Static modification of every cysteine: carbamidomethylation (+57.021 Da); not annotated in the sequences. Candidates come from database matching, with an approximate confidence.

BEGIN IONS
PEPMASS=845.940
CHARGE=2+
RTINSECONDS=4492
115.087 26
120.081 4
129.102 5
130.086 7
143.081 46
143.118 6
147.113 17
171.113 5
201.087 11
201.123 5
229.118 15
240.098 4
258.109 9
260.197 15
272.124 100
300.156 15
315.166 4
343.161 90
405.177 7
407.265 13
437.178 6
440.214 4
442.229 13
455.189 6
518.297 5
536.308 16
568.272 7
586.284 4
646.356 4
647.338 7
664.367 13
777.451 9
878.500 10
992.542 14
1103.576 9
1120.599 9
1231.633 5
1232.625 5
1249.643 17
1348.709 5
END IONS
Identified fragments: 115.087 a1; 120.081 imm F; 129.102 y1-H2O; 130.086 y1-NH3; 143.081 b1; 143.118 internal AV-CO; 147.113 y1; 171.113 internal AV; 201.087 internal EA; 201.123 internal VE-CO; 229.118 internal VE; 240.098 internal EQ-H2O; 258.109 internal EQ; 260.197 y2; 272.124 b2; 300.156 internal EAV; 315.166 a3; 343.161 b3; 405.177 internal QEF; 407.265 y3; 442.229 b4; 518.297 y4-H2O; 536.308 y4; 646.356 y5-H2O; 647.338 y5-NH3; 664.367 y5; 777.451 y6; 878.500 y7; 992.542 y8; 1103.576 y9-NH3; 1120.599 y9; 1231.633 y10-H2O; 1232.625 y10-NH3; 1249.643 y10; 1348.709 y11
Rank 1: [Carbamyl]-VEAVEQNTLQEFLK - high
Elemental formula: C74H119N19O26
Calculated monoisotopic mass: 1689.8574 Da
Intensity explained: 95%
Species: Homo sapiens

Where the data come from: Taxonomy: Homo sapiens. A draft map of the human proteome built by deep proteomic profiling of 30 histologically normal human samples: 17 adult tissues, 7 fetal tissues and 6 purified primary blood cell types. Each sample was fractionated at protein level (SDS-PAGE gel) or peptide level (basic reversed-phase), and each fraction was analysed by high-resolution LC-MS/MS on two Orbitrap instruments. The sample: clinical group: histologically normal; time: adult; material: esophagus; extract: basic reversed-phase peptide fractionation; method: basic reversed-phase fractionation, LTQ Orbitrap Velos; fraction: 11. Note that fragmentation was by HCD.